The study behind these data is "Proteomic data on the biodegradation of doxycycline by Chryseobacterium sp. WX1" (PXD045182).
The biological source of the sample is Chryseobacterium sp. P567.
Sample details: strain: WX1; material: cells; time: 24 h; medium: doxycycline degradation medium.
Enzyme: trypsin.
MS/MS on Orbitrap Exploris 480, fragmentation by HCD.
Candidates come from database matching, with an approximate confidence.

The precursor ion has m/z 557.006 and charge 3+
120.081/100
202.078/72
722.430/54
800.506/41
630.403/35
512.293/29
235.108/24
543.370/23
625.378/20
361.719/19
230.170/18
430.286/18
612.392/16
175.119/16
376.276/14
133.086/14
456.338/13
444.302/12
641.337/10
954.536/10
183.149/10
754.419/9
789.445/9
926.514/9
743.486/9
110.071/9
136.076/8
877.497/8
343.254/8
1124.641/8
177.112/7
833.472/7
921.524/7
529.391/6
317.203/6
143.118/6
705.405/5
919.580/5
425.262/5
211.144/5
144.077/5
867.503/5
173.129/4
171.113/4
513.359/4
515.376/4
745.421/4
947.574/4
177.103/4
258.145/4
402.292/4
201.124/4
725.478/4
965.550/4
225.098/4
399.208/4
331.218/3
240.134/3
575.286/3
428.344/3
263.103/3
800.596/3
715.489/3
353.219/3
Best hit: [TMT6plex]-SLISLGFPLSHLR (toss-up); alternatively [TMT6plex]-SLISLGFPISHLR (toss-up)
Assigned peaks under the best match: 110.071 -> H immonium; 120.081 -> F immonium; 143.118 -> int. LG-CO; 171.113 -> int. LG; 173.129 -> int. IS-CO; 175.119 -> y1; 183.149 -> int. PL-CO; 201.124 -> int. IS; 211.144 -> int. PL; 225.098 -> int. SH; 230.170 -> cleaved tag; 240.134 -> int. SLG-H2O; 258.145 -> int. SLG; 317.203 -> b1; 361.719 -> y6++; 402.292 -> a2; 425.262 -> y3; 430.286 -> b2; 512.293 -> y4; 515.376 -> a3; 543.370 -> b3; 612.392 -> b4-H2O; 625.378 -> y5; 630.403 -> b4; 705.405 -> y6-NH3; 715.489 -> a5; 722.430 -> y6; 725.478 -> b5-H2O; 743.486 -> b5; 800.506 -> b6; 919.580 -> a7; 926.514 -> y8; 947.574 -> b7